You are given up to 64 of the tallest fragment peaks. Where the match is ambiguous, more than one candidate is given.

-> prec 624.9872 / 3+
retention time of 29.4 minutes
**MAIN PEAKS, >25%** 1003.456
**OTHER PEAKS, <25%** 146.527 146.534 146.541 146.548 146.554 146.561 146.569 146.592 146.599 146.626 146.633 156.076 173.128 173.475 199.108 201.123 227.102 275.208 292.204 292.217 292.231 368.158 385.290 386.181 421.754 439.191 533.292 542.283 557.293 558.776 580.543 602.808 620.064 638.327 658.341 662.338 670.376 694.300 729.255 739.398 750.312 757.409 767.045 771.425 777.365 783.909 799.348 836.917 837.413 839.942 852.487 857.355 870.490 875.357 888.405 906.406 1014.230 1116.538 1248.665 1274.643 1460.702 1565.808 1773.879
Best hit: VTKEGLELPEDEEEKK
Certainty: almost certain, 99%
PTMs: none | Calculated monoisotopic mass: 1871.9364 Da | Precursor mass error: +1.8 ppm | Matched intensity: 50% | Bonds covered: 9 of 15 | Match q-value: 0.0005 | Neutral mass: 1871.940 Da
Labelled peaks: 173.128 = a(2); 199.108 = PE-CO internal; 201.123 = b(2); 227.102 = PE internal; 275.208 = y(2); 533.292 = y(4); 558.776 = y(9)(2+); 662.338 = y(5); 729.255 = PEDEEE internal; 739.398 = b(7)-H2O; 757.409 = b(7); 777.365 = y(6); 836.917 = y(14)(2+); 852.487 = b(8)-H2O; 870.490 = b(8); 906.406 = y(7); 1003.456 = y(8); 1116.538 = y(9); 1773.879 = y(15)

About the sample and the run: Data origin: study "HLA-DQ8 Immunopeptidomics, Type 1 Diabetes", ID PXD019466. The material is from Homo sapiens. Cells lysed, HLA-DQ purified with anti-DQ antibody (SPV-L3), peptides eluted with acetic acid, RP-HPLC fractionated, concatenated fractions analysed by nanoLC on Orbitrap Fusion, data-dependent acquisition. Recorded for this sample: material: B lymphoblastoid cells (EBV-transformed), HLA-DQ8 immunopurified peptides; extract: anti-HLA-DQ immunoaffinity, acid elution. These peptides were analyzed without prior protease digestion. The mass spectrometer used for acquisition was Orbitrap Fusion.